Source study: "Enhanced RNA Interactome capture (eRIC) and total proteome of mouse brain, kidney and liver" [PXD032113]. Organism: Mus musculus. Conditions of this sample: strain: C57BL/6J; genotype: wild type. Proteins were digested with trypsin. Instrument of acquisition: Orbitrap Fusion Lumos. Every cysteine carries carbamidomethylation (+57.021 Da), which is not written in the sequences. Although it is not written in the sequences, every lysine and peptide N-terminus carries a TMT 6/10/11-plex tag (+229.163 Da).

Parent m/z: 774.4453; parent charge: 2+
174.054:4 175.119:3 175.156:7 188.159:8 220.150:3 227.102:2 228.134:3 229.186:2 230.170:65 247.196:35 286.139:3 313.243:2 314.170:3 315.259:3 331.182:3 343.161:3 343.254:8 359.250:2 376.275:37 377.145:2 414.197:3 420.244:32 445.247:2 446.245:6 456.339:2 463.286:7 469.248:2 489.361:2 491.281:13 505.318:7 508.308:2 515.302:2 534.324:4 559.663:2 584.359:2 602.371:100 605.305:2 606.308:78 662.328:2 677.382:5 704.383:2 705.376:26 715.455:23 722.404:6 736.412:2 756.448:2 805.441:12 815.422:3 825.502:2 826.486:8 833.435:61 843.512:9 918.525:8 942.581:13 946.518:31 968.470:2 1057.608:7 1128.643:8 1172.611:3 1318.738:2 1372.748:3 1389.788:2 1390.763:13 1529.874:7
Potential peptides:
#1 W(+3.99)ADVQLPEK (90%)
Modifications: oxidation to kynurenine on W1 | Precursor mass error: -0.0 ppm | Bonds covered: 8 of 8 | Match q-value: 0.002 | Source protein: Putative helicase MOV-10 (Mov10, P23249) | Residues: 82-90 | Neutral mass: 1546.876 Da | Stretches of unproven order: none
Interpreted peaks:
  602.371 y3
  606.308 b3
  230.170 whole tag
  833.435 b5
  376.275 y1
  420.244 b1
  946.518 b6
  705.376 b4
  715.455 y4
  942.581 y6
  491.281 b2
  805.441 a5
  843.512 y5
  918.525 a6
  826.486 y5-NH3
  1128.643 y8
  505.318 y2
  1057.608 y7
  463.286 a2
  677.382 a4
  815.422 b5-H2O
  228.134 internal VQ
  286.139 internal ADV
  414.197 internal ADVQ
  343.161 internal DVQ
  1172.611 b8
  584.359 y3-H2O
  359.250 y1-NH3
  227.102 internal PE
  825.502 y5-H2O